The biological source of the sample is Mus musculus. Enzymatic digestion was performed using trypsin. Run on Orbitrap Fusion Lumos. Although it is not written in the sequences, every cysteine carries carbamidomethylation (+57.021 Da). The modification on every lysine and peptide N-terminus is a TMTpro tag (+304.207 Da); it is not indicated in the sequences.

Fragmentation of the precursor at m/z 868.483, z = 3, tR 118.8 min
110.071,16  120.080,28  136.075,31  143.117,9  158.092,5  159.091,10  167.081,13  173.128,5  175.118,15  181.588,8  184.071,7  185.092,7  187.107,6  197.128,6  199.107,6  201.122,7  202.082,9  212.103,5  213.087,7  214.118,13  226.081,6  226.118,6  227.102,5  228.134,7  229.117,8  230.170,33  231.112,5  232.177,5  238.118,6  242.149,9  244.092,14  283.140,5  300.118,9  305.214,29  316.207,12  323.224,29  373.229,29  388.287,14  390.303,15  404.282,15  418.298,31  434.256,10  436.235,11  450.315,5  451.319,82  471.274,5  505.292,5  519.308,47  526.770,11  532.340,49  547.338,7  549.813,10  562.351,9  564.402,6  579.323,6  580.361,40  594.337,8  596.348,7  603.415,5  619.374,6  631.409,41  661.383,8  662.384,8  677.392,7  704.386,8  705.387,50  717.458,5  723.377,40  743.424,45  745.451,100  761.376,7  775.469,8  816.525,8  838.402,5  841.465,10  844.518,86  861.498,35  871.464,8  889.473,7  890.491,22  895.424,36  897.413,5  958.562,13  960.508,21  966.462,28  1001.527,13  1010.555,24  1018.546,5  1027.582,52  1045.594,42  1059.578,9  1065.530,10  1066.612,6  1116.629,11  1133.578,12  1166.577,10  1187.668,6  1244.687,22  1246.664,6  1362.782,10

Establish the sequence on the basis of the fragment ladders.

The precursor ion at m/z 868.483 carries charge 3+, so its neutral mass is 2602.427 Da.

The y series goes from the C-terminus, and its starting value is water plus a proton (19.018):
y1 451.319: +432.301 = K(+304.21)
y2 580.361: +129.042 = E
y3 743.424: +163.063 = Y
y4 890.491: +147.067 = F
y5 1018.546: +128.055 = Q
y6 1133.578: +115.032 = D
y7 1246.664: +113.086 = L/I
Going from the last y ion to the whole peptide (MH+): 1356.77 = a stretch of undetermined residues

For the b series, read from the N-terminus and start from a proton (1.007):
b1 418.298: +417.291 = L/I with the terminal +304.21
b2 532.340: +114.042 = N
b3 631.409: +99.069 = V
b4 745.451: +114.042 = N
b5 844.518: +99.067 = V
b6 958.562: +114.044 = N
b7 1045.594: +87.032 = S
b8 1116.629: +71.035 = A
b9 1187.668: +71.039 = A
b10 1244.687: +57.019 = G

b 1244.687 plus y 1246.664 differs from the neutral mass plus two protons by 113.09 = L/I

Peptide matched to the spectrum: INVNVNSAAGLLDQFYEK, computed mass 2602.425 Da. The steps do not tell L from I, so the letters chosen there are not shown by the ladders.

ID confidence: 99%
Fragment annotation: 451.319 y1, 580.361 y2, 743.424 y3, 890.491 y4, 1018.546 y5, 1133.578 y6, 1246.664 y7, 418.298 b1, 532.340 b2, 631.409 b3, 745.451 b4, 844.518 b5, 958.562 b6, 1045.594 b7, 1116.629 b8, 1187.668 b9, 1244.687 b10, 562.351 y2-H2O, 1001.527 y5-NH3, 871.464 y13-H2O++, 1027.582 b7-H2O, 390.303 a1, 603.415 a3, 717.458 a4, 816.525 a5, 184.071 NS-H2O internal, 201.122 LD-CO internal, 202.082 NS internal, 214.118 NV internal, 229.117 LD internal, 242.149 AGL internal, 244.092 DQ internal, 120.080 immonium F, 136.075 immonium Y, 305.214 intact tag